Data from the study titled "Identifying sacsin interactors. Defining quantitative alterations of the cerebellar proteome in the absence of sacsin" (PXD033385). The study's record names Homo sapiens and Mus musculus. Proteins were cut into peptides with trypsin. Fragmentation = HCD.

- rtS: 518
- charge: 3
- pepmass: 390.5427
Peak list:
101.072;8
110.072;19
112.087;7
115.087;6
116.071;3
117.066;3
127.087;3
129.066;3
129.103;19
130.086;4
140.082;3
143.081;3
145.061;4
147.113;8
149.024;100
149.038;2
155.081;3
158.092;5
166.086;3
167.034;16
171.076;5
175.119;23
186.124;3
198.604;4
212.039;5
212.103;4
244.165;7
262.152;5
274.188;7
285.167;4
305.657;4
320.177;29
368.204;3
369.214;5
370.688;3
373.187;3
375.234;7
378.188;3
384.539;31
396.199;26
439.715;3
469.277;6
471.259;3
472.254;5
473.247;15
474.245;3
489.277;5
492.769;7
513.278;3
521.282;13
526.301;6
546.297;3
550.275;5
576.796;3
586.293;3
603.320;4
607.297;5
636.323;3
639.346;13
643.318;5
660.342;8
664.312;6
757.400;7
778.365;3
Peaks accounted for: 101.072 [a1+]; 112.087 [imm. R-NH3]; 158.092 [a2+]; 175.119 [y1+]; 198.604 [b4-NH3++]; 212.103 [internal PGG]; 274.188 [y2+]; 285.167 [internal GAR]; 368.204 [internal RPGG]; 370.688 [y8-NH3++]; 375.234 [y3+]; 384.539 [prec-H2O+++]; 396.199 [b4-NH3+]; 439.715 [b10-H2O++]; 471.259 [y4-H2O+]; 472.254 [y4-NH3+]; 489.277 [y4+]; 492.769 [y10++]; 521.282 [y11++]; 546.297 [y5+]; 550.275 [b6-NH3+]; 586.293 [y6-NH3+]; 603.320 [y6+]; 607.297 [b7-NH3+]; 643.318 [y7-NH3+]; 660.342 [y7+]; 664.312 [b8-NH3+]; 757.400 [y8+]; 778.365 [b9-NH3+]
Potential peptides: {"QGARPGGGNTVR": "near certain, 99%"}
Chemical formula: C46H80N20O16 | Theoretical neutral mass: 1168.6061 Da | Share of listed intensity explained: 40% | Backbone bonds with an ion: 10 of 11 | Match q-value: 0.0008 | Taxon: Homo sapiens | Observed mass: 1168.606 Da